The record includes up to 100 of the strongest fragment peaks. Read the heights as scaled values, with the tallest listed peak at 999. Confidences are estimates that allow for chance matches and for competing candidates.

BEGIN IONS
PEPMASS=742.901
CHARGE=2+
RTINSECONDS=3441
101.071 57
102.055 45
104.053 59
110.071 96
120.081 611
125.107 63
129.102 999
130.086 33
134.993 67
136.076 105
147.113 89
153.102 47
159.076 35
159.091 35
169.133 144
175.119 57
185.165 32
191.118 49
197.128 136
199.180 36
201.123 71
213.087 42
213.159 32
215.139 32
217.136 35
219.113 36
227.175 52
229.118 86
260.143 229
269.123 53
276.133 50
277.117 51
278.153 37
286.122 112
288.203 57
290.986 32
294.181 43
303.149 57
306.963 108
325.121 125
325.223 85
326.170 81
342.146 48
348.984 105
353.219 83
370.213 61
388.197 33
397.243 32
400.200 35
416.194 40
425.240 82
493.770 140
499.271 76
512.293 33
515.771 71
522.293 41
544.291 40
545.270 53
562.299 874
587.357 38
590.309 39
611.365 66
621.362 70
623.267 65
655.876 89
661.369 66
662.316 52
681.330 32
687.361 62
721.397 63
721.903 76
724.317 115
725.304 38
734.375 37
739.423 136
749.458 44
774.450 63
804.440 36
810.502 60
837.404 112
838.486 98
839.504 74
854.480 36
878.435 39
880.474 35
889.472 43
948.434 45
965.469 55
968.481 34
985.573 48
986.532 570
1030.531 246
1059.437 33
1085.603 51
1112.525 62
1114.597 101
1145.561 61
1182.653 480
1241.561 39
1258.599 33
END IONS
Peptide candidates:
1) (carb)-MKPVPDLVPGNFK 99%
Mods: carbamylation on the N-terminus
Calculated monoisotopic mass: 1483.7857 Da
Intensity explained: 52%
Bonds covered: 10 of 12
Source protein: Fibrinogen alpha chain (FGA, P02671)
Precursor neutral mass: 1483.787 Da
Stretches of unproven order: P9-N11
Peak annotations:
- 129.102: y1-H2O
- 562.299: y5
- 120.081: imm. F
- 986.532: y9
- 1182.653: y11
- 493.770: y9++
- 286.122: b2-NH3
- 655.876: y12++
- 147.113: y1
- 325.223: int. KPV
- 425.240: int. VPDL
- 326.170: int. PDL
- 499.271: b4
- 621.362: int. PVPDLV
- 661.369: y6
- 774.450: y7
- 104.053: imm. M
- 303.149: b2
- 269.123: int. PGN
- 545.270: y5-NH3
- 1085.603: y10
- 294.181: y2
- 889.472: y8
- 522.293: int. PVPDL
- 416.194: int. PGNF
- 400.200: b3
- 130.086: y1-NH3

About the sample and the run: The material is from Homo sapiens. Sample conditions: run type: fraction series; material: ureter tissue; clinical group: healthy; extract: whole tissue protein extract, OFFGel isoelectric focusing prefractionation, tryptic digest; method: Q Exactive, 120 min reversed-phase gradient, DDA; fraction: OFFGel fraction 11. Digestion enzyme: trypsin. Fragmentation technique: HCD.